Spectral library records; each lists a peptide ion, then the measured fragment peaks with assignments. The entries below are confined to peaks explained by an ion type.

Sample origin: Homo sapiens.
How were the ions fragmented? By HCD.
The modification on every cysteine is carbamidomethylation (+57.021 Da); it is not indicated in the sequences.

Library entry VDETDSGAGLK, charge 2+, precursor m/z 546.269
> [130.088,5] "y1-NH3"
> [147.114,23] "y1"
> [187.109,67] "a2"
> [203.068,6] "int(DS)"
> [215.105,90] "b2"
> [217.084,7] "int(TD)"
> [245.079,24] "int(DE)"
> [317.221,24] "y3"
> [344.147,25] "b3"
> [388.263,6] "y4"
> [445.281,22] "y5"
> [532.316,65] "y6"
> [647.337,63] "y7"
> [748.389,88] "y8"
> [859.430,11] "y9-H2O"
> [877.434,86] "y9"
> [992.463,100] "y10"
Confidence in the match: very strong, 99%